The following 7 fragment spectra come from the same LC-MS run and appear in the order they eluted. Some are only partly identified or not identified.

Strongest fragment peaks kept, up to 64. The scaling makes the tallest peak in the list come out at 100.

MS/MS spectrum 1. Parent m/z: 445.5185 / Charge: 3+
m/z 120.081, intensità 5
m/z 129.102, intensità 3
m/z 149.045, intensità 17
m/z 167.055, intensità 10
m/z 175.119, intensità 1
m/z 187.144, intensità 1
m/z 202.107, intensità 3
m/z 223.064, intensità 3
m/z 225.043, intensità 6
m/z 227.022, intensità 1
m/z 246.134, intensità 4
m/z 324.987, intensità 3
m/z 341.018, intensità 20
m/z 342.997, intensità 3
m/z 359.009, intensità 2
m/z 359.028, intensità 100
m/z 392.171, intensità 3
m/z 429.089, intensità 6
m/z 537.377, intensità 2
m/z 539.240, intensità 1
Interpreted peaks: y1 +R = 175.12, y3 +GC[Carbamidomethyl] = 392.17, y4 +F = 539.24, immonium F = 120.08
ID: AKELEATFGC[Carbamidomethyl]R and an iron(III) ion in place of three protons (+52.911 Da), position not fixed by the fragments - 40%; else another sequence or form - 60%
Measured neutral mass: 1333.534 Da

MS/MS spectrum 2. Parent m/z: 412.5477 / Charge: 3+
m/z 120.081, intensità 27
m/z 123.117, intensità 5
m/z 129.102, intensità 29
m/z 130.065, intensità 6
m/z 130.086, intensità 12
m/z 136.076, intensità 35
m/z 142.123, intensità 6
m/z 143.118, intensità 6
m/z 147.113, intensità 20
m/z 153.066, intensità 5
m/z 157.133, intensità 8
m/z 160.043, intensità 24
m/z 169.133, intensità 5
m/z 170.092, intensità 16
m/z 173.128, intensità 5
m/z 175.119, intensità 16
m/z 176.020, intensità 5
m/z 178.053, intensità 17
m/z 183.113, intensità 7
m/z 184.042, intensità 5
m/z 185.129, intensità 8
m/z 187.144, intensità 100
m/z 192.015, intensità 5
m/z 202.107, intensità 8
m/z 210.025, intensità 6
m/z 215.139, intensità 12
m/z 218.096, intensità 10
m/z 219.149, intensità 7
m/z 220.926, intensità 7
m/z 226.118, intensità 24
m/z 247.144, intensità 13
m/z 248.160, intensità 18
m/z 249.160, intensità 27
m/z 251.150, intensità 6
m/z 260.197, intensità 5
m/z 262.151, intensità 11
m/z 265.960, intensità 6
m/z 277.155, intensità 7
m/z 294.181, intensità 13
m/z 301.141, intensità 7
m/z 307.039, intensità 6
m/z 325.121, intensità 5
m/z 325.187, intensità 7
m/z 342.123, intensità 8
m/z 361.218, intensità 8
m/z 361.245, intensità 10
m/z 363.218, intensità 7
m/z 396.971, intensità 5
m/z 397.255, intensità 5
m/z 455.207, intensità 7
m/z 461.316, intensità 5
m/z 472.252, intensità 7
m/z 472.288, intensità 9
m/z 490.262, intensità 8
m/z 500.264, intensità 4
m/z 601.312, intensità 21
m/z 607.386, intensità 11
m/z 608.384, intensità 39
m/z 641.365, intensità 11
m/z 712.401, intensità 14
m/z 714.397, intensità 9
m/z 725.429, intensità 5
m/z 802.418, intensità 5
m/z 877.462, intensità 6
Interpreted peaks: y1 +K = 147.11, y2 +L = 260.20, y3 +H = 397.26, y4 +C = 500.26, y5 +T = 601.31, y6 +I = 714.40, y7 +Y = 877.46, y1-H2O = 129.10, y1-NH3 = 130.09, a2 = 218.10, immonium Y = 136.08
ID: NMIYITCHLK - 99%
Chemical formula: C55H90N14O14S2
Backbone bonds with an ion: 7 of 9
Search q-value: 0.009
Measured neutral mass: 1234.621 Da

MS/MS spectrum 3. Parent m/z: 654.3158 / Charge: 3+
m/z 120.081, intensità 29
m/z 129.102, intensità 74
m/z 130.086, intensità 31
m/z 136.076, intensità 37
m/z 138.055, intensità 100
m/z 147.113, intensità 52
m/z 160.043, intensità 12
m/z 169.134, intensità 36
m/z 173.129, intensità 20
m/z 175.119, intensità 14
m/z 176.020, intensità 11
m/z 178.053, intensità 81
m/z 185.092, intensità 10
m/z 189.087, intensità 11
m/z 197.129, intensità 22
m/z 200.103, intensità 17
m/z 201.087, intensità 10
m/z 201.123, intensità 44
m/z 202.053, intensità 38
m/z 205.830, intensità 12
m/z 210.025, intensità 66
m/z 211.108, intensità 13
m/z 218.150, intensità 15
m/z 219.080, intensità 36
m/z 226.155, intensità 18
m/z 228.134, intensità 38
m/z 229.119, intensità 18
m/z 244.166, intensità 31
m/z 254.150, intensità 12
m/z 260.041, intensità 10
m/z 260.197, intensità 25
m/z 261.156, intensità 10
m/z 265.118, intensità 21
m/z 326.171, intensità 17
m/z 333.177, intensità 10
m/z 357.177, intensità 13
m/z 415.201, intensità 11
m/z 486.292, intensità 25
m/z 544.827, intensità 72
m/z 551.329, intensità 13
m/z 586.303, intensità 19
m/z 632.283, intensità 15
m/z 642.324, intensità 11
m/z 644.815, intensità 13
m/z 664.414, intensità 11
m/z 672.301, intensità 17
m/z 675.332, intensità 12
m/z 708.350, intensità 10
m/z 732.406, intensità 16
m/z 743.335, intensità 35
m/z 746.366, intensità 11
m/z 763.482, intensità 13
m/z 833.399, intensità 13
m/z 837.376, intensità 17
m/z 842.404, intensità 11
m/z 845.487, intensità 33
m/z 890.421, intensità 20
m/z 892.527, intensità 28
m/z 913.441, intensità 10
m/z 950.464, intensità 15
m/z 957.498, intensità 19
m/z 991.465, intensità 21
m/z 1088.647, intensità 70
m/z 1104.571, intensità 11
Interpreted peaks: y1 +K = 147.11, y2 +A = 218.15, y3 +N[Deamidated] = 333.18, y6 +DNL = 675.33, y7 +A = 746.37, y8 +S = 833.40, y9 +G = 890.42, y10 +T = 991.47, b2 +SP = 185.09, b4 +MV = 415.20, b6 +EQ = 672.30, b7 +A = 743.34, b8 +V = 842.40, y1-H2O = 129.10, y1-NH3 = 130.09, y2-NH3 = 201.12
ID: SPMVEQAVQTGSADNLN[Deamidated]AK - 90%; else SPMVEQAVQTGSADN[Deamidated]LNAK - 5%
Localization is not certain.
Chemical formula: C80H133N23O32S
Backbone bonds with an ion: 13 of 18
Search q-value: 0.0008
Protein's organism: Homo sapiens
Measured neutral mass: 1959.926 Da

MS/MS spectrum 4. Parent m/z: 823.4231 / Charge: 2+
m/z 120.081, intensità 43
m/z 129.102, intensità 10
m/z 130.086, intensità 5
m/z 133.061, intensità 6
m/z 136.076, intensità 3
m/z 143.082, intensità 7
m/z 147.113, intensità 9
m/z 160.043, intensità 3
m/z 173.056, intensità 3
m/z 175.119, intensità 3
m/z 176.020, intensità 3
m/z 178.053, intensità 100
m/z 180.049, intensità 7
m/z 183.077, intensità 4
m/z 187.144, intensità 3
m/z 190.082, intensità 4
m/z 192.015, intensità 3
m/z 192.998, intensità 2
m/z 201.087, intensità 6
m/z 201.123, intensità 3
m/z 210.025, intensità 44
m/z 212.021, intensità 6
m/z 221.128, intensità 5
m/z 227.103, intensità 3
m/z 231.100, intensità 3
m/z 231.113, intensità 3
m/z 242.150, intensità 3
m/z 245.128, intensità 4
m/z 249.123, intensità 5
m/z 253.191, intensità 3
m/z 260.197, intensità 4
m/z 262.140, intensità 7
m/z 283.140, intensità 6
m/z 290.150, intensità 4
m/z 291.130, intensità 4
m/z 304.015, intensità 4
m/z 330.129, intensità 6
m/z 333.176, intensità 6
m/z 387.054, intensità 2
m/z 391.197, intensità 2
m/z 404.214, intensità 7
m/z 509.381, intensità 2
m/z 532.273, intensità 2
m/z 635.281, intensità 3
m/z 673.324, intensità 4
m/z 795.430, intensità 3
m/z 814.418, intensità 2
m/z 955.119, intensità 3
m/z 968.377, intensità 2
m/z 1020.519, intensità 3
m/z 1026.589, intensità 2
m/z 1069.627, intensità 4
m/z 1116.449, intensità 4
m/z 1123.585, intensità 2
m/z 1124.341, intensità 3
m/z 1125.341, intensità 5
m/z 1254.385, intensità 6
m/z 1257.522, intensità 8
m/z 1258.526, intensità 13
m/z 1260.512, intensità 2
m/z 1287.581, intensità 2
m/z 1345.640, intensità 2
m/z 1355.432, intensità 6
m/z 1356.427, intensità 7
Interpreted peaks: y1 +K = 147.11, y2 +I = 260.20, y10 = 1123.59, b2 +IQ = 242.15, b12 = 1287.58, y1-H2O = 129.10, y1-NH3 = 130.09, precursor-H2O²⁺ = 814.42, immonium F = 120.08
ID: IQSGHSLEGCFQVIK - 35%; else another sequence or form - 65%
Measured neutral mass: 1644.832 Da

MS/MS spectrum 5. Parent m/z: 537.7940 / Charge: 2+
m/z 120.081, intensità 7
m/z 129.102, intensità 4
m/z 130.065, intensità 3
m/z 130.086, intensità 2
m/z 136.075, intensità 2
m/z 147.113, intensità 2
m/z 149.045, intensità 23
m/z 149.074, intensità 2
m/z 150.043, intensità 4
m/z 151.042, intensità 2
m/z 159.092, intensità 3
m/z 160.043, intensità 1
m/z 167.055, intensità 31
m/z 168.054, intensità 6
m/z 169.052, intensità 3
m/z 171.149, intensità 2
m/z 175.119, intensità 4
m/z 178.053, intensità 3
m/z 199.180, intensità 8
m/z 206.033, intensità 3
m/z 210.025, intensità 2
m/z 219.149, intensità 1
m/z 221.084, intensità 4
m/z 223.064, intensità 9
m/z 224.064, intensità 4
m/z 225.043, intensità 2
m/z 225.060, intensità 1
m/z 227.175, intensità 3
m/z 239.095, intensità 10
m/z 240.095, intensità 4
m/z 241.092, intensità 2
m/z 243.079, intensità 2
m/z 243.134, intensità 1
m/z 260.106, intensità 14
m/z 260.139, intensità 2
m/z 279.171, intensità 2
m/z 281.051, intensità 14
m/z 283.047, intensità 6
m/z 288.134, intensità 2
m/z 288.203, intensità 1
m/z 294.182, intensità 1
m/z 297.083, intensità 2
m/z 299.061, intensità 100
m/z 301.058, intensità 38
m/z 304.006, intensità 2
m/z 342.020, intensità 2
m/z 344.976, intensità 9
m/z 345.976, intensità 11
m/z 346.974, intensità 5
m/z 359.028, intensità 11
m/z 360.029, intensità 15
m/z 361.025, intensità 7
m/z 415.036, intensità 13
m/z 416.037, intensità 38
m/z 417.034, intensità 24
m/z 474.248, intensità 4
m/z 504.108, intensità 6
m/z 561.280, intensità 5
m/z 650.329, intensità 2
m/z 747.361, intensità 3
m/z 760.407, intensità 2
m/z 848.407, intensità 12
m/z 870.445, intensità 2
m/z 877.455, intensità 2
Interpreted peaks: y1 +R = 175.12, y4 +PVC = 474.25, y5 +S = 561.28, y6 +W = 747.36, y7 +T = 848.41, b2 +LI = 227.18, a2 = 199.18, immonium W = 159.09
ID: LITWSPVCR - 75%; else another sequence or form - 25%
Measured neutral mass: 1073.573 Da

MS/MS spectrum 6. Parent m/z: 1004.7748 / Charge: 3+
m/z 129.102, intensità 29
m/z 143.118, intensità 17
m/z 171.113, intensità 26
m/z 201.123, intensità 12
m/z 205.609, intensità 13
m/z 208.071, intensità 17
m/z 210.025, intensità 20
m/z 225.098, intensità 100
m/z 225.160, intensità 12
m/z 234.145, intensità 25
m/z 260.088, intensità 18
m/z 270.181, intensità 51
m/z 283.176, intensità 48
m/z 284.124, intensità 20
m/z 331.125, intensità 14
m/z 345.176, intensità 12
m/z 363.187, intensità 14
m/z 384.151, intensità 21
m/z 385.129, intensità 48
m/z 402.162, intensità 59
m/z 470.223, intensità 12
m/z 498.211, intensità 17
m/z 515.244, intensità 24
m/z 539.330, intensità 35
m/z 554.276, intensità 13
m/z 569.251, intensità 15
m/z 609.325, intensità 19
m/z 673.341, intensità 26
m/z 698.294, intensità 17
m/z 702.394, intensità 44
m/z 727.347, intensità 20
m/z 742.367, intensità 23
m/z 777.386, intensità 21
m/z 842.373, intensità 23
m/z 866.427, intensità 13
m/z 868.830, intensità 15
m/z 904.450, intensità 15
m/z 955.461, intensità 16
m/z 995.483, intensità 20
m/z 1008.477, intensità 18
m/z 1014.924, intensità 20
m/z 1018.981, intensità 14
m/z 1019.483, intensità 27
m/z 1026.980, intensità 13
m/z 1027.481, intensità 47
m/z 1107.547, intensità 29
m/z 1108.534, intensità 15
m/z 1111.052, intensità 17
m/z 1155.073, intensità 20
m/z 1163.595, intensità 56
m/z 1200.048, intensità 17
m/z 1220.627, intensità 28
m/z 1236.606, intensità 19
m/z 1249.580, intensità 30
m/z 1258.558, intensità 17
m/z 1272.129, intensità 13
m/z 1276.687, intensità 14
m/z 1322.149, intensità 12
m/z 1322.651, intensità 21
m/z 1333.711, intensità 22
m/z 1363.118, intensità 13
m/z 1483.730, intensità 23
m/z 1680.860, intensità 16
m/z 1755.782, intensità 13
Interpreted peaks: y2 +SK = 234.15, y3 +E = 363.19, y5 +FV = 609.33, y8 +AAD = 866.43, y11 +PSL = 1163.60, y12 +L = 1276.69, b2 +SH = 225.10, b3 +C[Carbamidomethyl] = 385.13, b4 +I = 498.21, b5 +A = 569.25, b6 +E = 698.29, y1-H2O = 129.10, y3-H2O = 345.18, internal-PAD = 284.12
ID: SHC[Carbamidomethyl]IAEVENDEMPADLPSLAADFVESK, carrying a potassium ion in place of a proton (+37.956 Da) at an undetermined site - 40%; else another sequence or form - 60%
Measured neutral mass: 3011.303 Da

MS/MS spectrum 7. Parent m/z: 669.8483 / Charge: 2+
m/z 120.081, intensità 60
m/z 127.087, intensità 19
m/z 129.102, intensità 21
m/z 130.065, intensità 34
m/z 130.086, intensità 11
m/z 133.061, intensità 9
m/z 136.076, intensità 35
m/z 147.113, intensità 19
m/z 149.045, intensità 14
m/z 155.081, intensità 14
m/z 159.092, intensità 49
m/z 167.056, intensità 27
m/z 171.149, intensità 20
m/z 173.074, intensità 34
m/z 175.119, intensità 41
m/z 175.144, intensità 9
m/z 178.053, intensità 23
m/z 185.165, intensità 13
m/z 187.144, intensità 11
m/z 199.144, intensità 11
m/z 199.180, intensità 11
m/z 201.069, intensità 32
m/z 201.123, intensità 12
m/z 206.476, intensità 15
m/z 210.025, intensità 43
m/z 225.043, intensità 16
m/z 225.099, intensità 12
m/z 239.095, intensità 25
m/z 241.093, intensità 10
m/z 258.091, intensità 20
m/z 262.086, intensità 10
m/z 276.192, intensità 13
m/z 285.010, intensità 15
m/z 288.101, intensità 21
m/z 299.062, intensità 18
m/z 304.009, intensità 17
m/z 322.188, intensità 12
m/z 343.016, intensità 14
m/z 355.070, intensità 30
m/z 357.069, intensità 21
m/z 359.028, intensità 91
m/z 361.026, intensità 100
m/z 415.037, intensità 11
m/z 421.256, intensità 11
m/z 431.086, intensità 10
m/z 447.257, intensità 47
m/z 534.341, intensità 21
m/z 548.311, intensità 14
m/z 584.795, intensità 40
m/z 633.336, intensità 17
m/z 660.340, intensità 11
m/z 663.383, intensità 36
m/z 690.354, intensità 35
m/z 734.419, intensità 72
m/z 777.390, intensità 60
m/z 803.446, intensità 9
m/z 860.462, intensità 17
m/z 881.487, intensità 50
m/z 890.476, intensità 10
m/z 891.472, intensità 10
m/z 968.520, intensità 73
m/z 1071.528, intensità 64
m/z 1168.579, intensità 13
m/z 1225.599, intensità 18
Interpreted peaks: y1 +R = 175.12, y2 +F = 322.19, y3 +V = 421.26, y4 +L = 534.34, y5 +E = 663.38, y6 +A = 734.42, y7 +F = 881.49, y8 +S = 968.52, y9 +C = 1071.53, y10 +P = 1168.58, y10²⁺ = 584.80, y11 +G = 1225.60, internal-GPC = 258.09, internal-PCS = 288.10, immonium F = 120.08
ID: LGPCSFAELVFR - 99%
Chemical formula: C62H95N15O16S
Backbone bonds with an ion: 11 of 11
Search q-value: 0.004
Protein's organism: Homo sapiens
Measured neutral mass: 1337.682 Da

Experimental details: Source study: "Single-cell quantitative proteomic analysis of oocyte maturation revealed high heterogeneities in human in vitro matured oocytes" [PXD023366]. Sample organism: Homo sapiens. Single-cell label-free proteomics compared human oocytes at the germinal vesicle (immature) stage with metaphase II oocytes matured in vitro or in vivo, to describe protein changes during maturation and heterogeneity of in vitro matured oocytes. Several oocytes were often taken from the same donor. Experimental condition: material: oocyte (single cell); time: germinal vesicle stage; treatment: none (immature). Cleaved with trypsin. Acquisition details: instrument Q Exactive HF, fragmentation HCD.